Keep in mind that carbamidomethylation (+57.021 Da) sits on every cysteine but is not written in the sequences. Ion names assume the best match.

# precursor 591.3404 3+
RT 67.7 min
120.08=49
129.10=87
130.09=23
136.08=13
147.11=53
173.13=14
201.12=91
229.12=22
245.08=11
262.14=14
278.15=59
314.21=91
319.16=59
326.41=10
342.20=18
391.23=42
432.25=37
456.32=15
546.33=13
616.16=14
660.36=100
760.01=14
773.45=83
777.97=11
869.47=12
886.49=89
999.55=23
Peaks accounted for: 129.10 [y(1)-18], 130.09 [y(1)-17], 147.11 [y(1)], 173.13 [LS-28 internal], 201.12 [LS internal], 229.12 [VE internal], 245.08 [ED internal], 262.14 [y(2)], 314.21 [ILS internal], 319.16 [y(3)], 342.20 [DII internal], 432.25 [y(4)], 456.32 [b(4)], 660.36 [y(6)], 773.45 [y(7)], 869.47 [b(8)-17], 886.49 [b(8)], 999.55 [b(9)]
Putative IDs:
- KTILSVEDIIDLIGDK - 99%
Theoretical neutral mass: 1770.9979 Da | Explained intensity: 79% | Backbone bonds with an ion: 8 of 15 | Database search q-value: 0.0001 | Residues whose order the peaks leave open: K1-L4, S5-D8, D11-L12

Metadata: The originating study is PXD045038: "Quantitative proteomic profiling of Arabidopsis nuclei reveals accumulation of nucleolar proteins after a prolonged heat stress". Organism(s): Arabidopsis thaliana. Recorded for this sample: strain: Col-0; material: seedling nuclei; time: 15-day-old seedlings; medium: MS medium with 1% sucrose; extract: nuclear protein extract. The peptides come from proteins digested with trypsin. MS used: Q Exactive Plus.